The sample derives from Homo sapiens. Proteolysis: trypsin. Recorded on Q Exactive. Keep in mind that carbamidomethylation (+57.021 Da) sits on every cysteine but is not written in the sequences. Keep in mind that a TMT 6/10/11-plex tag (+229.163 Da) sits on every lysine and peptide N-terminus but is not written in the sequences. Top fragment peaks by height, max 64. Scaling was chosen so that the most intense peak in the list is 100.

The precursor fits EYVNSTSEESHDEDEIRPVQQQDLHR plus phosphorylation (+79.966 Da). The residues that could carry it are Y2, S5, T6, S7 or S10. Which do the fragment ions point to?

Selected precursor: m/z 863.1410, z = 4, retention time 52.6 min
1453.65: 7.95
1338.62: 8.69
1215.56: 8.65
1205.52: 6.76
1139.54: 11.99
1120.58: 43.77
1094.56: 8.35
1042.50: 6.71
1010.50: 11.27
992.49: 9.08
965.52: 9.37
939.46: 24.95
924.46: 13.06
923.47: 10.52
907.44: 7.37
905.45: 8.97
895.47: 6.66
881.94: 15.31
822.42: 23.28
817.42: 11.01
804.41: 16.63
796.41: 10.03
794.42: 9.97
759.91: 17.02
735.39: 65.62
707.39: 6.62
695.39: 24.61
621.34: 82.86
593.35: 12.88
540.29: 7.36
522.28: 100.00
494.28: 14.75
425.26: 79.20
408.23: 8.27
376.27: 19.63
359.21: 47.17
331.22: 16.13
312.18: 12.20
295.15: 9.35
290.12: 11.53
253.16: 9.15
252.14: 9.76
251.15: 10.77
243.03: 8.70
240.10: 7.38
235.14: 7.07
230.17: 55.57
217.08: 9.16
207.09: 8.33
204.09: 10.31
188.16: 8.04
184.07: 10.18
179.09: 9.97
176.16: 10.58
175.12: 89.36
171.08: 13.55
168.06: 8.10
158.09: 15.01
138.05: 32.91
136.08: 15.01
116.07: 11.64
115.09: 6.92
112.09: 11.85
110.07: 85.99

The modified residue is S10: EYVNSTSEES[+79.9663]HDEDEIRPVQQQDLHR. ion(s): b7 at 1010.50 and b8 at 1139.54 | fits: S10 | does not fit: S7. S10 fits b6 at 923.47, b7 at 1010.50 and b8 at 1139.54; the alternative, T6, fails to. A fit to b5 at 822.42, b7 at 1010.50 and b8 at 1139.54 is obtained with S10 and not with S5.

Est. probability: 0.99
Fragment ions:
- imm. H, 110.07
- imm. R-NH3, 112.09
- imm. Y, 136.08
- y1-NH3, 158.09
- y1, 175.12
- internal SE, 217.08
- tag ion, 230.17
- internal LH, 251.15
- y2-NH3, 295.15
- y2, 312.18
- a1, 331.22
- b1, 359.21
- y3-NH3, 408.23
- y3, 425.26
- a2, 494.28
- b2, 522.28
- y4, 540.29
- a3, 593.35
- b3, 621.34
- y11++, 695.39
- a4, 707.39
- b4, 735.39
- y12++, 759.91
- a5, 794.42
- y6, 796.41
- b5-H2O, 804.41
- y13++, 817.42
- b5, 822.42
- y14++, 881.94
- a6, 895.47
- b6-H2O, 905.45
- y7-NH3, 907.44
- b6, 923.47
- y7, 924.46
- y15++, 939.46
- b7-H2O, 992.49
- b7, 1010.50
- y17-H3PO4++, 1042.50
- y9, 1120.58
- b8, 1139.54